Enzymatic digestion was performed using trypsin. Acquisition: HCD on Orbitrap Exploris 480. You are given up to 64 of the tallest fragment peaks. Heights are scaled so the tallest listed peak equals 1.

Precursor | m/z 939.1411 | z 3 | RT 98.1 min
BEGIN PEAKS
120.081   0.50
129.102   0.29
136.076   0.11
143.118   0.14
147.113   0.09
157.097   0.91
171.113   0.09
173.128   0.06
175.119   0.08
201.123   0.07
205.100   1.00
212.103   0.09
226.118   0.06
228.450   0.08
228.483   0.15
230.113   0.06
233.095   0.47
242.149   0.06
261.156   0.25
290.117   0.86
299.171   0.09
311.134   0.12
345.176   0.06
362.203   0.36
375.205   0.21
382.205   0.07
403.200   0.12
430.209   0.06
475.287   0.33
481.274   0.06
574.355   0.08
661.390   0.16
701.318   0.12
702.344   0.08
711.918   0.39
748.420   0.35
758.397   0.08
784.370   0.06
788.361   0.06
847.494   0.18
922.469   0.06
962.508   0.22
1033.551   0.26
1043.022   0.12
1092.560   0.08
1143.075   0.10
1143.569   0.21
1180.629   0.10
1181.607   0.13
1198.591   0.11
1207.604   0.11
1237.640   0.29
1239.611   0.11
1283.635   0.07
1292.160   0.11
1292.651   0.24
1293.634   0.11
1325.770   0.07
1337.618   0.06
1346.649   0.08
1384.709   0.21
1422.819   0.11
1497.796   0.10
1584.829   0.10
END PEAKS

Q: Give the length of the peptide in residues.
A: Residues: 26.

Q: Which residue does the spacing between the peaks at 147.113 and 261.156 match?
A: The interval measures 114.043 and matches asparagine (N), residue mass 114.043.

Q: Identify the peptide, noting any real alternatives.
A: TMGLQTVFTDHSLFGFADVSSVLTNK
Posterior probability: 0.99
Competing matches: n/a

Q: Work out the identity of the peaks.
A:
  120.081 imm(F)
  129.102 y1-H2O
  143.118 internal GL-CO
  147.113 y1
  171.113 internal GL
  173.128 internal TV-CO
  201.123 internal TV
  205.100 a2
  212.103 internal QT-H2O
  230.113 internal QT
  233.095 b2
  242.149 internal LQ
  261.156 y2
  290.117 b3
  299.171 internal GLQ
  345.176 y3-NH3
  362.203 y3
  375.205 a4
  403.200 b4
  430.209 internal MGLQ
  475.287 y4
  574.355 y5
  661.390 y6
  748.420 y7
  847.494 y8
  962.508 y9
  1033.551 y10
  1043.022 y19^2+
  1092.560 y20^2+
  1143.075 y21^2+
  1143.569 y21^2+ M+1
  1180.629 y11
  1198.591 y22-NH3^2+
  1237.640 y12
  1283.635 y24-NH3^2+
  1292.160 y24^2+
  1292.651 y24^2+ M+1
  1384.709 y13
  1497.796 y14
  1584.829 y15

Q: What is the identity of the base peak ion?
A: m/z 205.100 corresponds to a2, i.e. the first 2 residues (TM), charge 1+, minus CO.

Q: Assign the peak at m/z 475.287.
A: m/z 475.287 is assigned as y4, that is, the last 4 residues (LTNK), charge 1+.

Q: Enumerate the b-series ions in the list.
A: b2, b3 and b4.